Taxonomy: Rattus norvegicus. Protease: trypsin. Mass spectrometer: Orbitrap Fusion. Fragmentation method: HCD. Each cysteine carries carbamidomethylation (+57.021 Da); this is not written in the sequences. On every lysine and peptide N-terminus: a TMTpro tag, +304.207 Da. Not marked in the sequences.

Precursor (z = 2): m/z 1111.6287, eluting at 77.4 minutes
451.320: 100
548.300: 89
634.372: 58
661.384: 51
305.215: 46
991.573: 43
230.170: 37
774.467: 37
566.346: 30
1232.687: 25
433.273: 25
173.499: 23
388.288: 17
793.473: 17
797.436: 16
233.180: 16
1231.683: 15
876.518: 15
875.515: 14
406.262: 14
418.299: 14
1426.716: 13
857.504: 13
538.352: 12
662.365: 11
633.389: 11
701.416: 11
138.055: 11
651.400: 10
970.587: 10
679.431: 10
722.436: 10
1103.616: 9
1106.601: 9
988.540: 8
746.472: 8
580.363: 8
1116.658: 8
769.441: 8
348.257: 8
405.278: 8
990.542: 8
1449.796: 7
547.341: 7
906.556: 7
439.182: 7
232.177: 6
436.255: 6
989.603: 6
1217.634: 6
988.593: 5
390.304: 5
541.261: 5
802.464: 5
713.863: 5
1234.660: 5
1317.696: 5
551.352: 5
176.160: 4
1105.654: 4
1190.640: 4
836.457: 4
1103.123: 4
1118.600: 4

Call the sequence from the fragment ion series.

With m/z 1111.6287 and charge 2+, the precursor has a neutral mass of 2221.243 Da.

y-ion series, C-terminus onward, starting at 19.018 (water plus a proton):
y1 451.320: +432.302 = K(+304.21)
y2 566.346: +115.026 = D
y3 679.431: +113.085 = L/I
y4 793.473: +114.042 = N
y6 991.573: +198.100 = tentatively P + T, order unknown
y7 1106.601: +115.028 = D
y8 1234.660: +128.059 = Q
Final y -> MH+: 987.59 = a stretch that the mass alone does not identify

b ladder from the N-terminus, baseline proton = 1.007:
b1 433.273: +432.266 = Q with the terminal +304.21
b2 548.300: +115.027 = D
b3 661.384: +113.084 = L/I
b4 774.467: +113.083 = L/I
b5 875.515: +101.048 = T
b6 988.593: +113.078 = L/I
b7 1116.658: +128.065 = Q
b8 1231.683: +115.025 = D

Reading, N- to C-terminus: QDLLTLQD<gap 198.100>NLDK (unresolved stretches are given as masses). I and L are not distinguished.

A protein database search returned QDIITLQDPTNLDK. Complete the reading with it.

198.100 = PT (calculated 198.100)
The whole peptide comes to 2221.245 Da, against 2221.243 measured.

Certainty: 99%
Fragment ions:
ion	m/z
y1	451.320
y2	566.346
y3	679.431
y4	793.473
y6	991.573
y7	1106.601
y8	1234.660
b1	433.273
b2	548.300
b3	661.384
b4	774.467
b5	875.515
b6	988.593
b7	1116.658
b8	1231.683
y5-18	876.518
y8-17	1217.634
b5-18	857.504
b6-18	970.587
a1	405.278
a3	633.389
a4	746.472
prec-17^2+	1103.123
PTNLD internal	541.261
intact tag	305.215
b6 M+1	989.603
prec-17^2+ M+1	1103.616
Likely also present: IEDLSQQAQLAAAEK/2 at m/z 1112.13, with b2 547.341, y2 580.363, y3 651.400, b3 662.365, y4 722.436, y6 906.556, b6 990.542, y8 1105.654, b7 1118.600, b9 1317.696